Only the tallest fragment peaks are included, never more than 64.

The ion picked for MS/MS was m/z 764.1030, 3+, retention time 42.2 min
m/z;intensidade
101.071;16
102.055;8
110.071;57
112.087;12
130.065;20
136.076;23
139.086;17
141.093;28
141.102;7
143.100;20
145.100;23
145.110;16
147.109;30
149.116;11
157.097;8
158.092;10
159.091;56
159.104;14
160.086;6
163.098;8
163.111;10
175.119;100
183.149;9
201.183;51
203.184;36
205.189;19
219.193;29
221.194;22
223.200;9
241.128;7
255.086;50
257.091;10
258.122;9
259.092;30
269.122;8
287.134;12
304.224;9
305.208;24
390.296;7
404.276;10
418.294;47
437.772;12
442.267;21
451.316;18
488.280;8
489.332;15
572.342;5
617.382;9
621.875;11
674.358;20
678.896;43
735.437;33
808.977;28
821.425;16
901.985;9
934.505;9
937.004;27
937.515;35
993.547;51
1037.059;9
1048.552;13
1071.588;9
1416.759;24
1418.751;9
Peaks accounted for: 101.071 (Q immonium) | 102.055 (E immonium) | 112.087 (R-NH3 immonium) | 158.092 (y1-NH3) | 159.091 (W immonium) | 175.119 (y1) | 258.122 (internal-WA) | 287.134 (y2-NH3) | 390.296 (a1) | 418.294 (b1) | 437.772 (b5^2) | 488.280 (y4) | 489.332 (b2) | 572.342 (b8^2) | 617.382 (b3) | 621.875 (b9^2) | 674.358 (y5) | 678.896 (b10^2) | 735.437 (b11^2) | 808.977 (b12^2) | 821.425 (y6) | 934.505 (y7) | 937.004 (y16^2) | 1048.552 (y8) | 1416.759 (y12)
Suggested sequence: [iTRAQ8plex]-LAQTRPTAVNLFWAIER (99%)
Precursor mass error: -1.3 ppm | Bonds covered: 11 of 16 | Observed mass: 2289.287 Da | Order taken from the database: T4-R5, P6-A8, A14-E16

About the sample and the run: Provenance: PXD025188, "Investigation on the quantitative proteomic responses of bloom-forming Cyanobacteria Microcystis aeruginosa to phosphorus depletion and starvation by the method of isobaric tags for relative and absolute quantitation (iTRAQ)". This one is from Microcystis aeruginosa. The sample: strain: FACHB-905; material: cells; medium: BG-11 with varied phosphorus; time: 7 days; mixed conditions: phosphorus 5.4 mg/L (2 replicates), 0.054 mg/L (3 replicates), 0 mg/L (3 replicates); fraction: SCX fraction 10. The proteins had been digested by trypsin. For these measurements the instrument was Q Exactive HF and fragmentation was done by HCD.